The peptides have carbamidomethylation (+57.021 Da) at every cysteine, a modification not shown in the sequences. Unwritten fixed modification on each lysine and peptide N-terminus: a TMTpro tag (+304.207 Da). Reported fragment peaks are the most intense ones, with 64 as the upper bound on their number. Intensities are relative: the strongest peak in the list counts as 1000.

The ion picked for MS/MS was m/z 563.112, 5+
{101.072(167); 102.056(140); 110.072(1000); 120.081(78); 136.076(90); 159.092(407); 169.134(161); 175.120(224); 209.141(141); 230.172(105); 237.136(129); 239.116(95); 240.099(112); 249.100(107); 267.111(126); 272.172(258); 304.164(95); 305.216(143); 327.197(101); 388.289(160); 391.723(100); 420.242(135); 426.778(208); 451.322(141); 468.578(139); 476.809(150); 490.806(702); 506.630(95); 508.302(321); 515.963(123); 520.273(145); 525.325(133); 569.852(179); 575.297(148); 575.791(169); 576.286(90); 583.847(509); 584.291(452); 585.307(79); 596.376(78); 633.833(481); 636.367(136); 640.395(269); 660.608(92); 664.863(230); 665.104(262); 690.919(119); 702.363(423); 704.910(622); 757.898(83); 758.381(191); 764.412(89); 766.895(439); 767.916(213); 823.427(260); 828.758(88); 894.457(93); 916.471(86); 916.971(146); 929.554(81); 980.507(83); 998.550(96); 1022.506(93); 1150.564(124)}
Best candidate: DKQWLEHVQQEEQPRPR 0.99
PTMs: only the fixed ones; Bond coverage: 13 of 16; Protein: Intersectin-1 (Itsn1, Q9Z0R4); Residues: 656-672; Stretches of unproven order: V8-Q9, Q10-E11, P14-R15
Fragment ions: {"101.07": "Imm-Q", "102.06": "Imm-E", "110.07": "Imm-H", "159.09": "Imm-W", "175.12": "y1+", "209.14": "HV-CO internal", "237.14": "HV internal", "239.12": "EH-CO internal", "249.10": "EH-H2O internal", "267.11": "EH internal", "272.17": "y2+", "305.22": "cleaved tag", "327.20": "y5++", "391.72": "y6++", "420.24": "b1+", "426.78": "b2++", "468.58": "y11+++", "490.81": "b3++", "508.30": "y4-NH3+", "515.96": "b7+++", "520.27": "y8++", "525.33": "y4+", "575.30": "y9-H2O++", "575.79": "y9-NH3++", "583.85": "b4++", "633.83": "y10++", "636.37": "y5-NH3+", "640.40": "b5++", "702.36": "y11++", "704.91": "b6++", "764.41": "y6-H2O+", "823.43": "y13++", "894.46": "y7-NH3+", "916.47": "y14++", "916.97": "y14++ isotope", "980.51": "y15++", "1022.51": "y8-NH3+", "1150.56": "y9-NH3+"}

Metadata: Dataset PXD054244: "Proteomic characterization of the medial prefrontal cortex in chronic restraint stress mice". Source species: Mus musculus. Recorded for this sample: material: medial prefrontal cortex. For digestion, trypsin was used. Tandem mass spectra were obtained on Orbitrap Fusion Lumos.